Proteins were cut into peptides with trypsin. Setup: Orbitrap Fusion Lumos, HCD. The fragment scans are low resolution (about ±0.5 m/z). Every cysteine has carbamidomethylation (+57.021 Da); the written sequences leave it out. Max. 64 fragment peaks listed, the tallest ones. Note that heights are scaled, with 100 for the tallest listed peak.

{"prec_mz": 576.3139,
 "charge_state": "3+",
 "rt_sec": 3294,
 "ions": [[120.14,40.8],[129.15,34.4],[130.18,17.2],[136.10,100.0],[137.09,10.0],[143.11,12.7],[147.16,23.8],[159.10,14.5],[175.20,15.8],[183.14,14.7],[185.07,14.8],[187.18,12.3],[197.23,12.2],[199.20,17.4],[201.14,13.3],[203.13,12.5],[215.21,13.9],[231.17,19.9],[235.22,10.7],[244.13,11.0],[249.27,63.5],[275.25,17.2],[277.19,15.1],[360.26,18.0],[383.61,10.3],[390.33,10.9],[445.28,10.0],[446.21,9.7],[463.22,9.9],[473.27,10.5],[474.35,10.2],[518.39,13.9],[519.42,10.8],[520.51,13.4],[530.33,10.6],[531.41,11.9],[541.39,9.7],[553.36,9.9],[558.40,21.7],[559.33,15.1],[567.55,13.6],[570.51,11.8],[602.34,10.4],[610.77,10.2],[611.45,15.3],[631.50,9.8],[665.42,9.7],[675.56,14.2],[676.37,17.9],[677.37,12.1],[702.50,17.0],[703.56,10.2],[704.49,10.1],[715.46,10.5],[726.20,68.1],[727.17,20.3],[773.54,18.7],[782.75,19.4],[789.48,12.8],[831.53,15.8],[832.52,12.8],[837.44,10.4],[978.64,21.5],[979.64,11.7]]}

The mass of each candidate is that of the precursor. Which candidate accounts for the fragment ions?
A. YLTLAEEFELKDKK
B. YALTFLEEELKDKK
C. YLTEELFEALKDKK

C, peptide YLTEELFEALKDKK. Ion matches (b and y): 10 for A, 9 for B and 14 for C.

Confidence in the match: high
Ions assigned: imm. F 120.14, y1-18 129.15, imm. Y 136.10, y1 147.16, a2 249.27, y2 275.25, b2 277.19, b3-18 360.26, y3 390.33, y4 518.39, parent-18^3 570.51, y5 631.50, y11^2 675.56, y6 702.50, y6 M+1 703.56, y12^2 726.20, y13^2 782.75, y7 831.53, y8 978.64, y8 M+1 979.64